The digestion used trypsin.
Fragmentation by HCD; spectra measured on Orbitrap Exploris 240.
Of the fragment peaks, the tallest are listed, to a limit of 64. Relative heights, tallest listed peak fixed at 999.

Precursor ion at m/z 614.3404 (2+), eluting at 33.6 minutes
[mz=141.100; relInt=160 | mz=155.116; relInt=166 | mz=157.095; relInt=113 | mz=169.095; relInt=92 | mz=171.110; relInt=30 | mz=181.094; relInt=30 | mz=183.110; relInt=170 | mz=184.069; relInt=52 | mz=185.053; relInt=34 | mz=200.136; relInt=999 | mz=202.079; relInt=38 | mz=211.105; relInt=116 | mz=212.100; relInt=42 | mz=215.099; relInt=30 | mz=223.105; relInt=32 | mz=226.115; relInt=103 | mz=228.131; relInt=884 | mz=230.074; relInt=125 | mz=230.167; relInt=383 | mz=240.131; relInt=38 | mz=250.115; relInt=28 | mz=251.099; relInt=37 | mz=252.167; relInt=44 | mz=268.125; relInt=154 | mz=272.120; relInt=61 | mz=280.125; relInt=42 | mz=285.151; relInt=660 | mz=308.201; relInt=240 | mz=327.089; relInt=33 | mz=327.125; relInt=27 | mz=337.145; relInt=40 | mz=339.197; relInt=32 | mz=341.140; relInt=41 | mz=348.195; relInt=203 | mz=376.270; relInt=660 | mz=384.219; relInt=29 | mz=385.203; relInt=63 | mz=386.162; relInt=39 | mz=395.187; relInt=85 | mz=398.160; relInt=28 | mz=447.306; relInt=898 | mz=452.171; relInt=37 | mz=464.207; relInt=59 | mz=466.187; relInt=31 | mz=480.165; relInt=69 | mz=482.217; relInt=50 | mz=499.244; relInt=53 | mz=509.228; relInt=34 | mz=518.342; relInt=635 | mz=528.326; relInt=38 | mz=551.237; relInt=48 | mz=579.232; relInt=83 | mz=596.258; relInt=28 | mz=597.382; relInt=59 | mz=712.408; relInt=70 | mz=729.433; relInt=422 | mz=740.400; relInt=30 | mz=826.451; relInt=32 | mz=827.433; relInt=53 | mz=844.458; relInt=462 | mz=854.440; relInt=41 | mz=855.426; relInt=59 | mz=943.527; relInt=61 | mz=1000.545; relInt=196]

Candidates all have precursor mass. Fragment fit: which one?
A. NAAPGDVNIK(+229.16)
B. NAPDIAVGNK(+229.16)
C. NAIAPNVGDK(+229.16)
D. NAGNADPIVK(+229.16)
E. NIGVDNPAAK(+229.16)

Answer: E (NIGVDNPAAK(+229.16)).

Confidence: 0.99
Identified fragments: 200.136 (a2) | 447.306 (y2) | 228.131 (b2) | 285.151 (b3) | 376.270 (y1) | 518.342 (y3) | 844.458 (y6) | 729.433 (y5) | 230.167 (whole tag) | 1000.545 (y8) | 141.100 (PA-CO internal) | 268.125 (b3-NH3) | 230.074 (DN internal) | 211.105 (b2-NH3) | 157.095 (GV internal) | 169.095 (PA internal) | 712.408 (y5-NH3) | 385.203 (IGVD internal) | 943.527 (y7) | 272.120 (GVD internal) | 597.382 (y4-H2O) | 827.433 (y6-NH3) | 499.244 (b5) | 482.217 (b5-NH3) | 212.100 (NP internal) | 386.162 (GVDN internal) | 240.131 (PAA internal) | 202.079 (DN-CO internal) | 826.451 (y6-H2O) | 171.110 (IG internal) | 215.099 (VD internal) | 384.219 (b4) | 398.160 (DNPA internal) | 596.258 (b6-NH3) | 327.125 (DNP internal)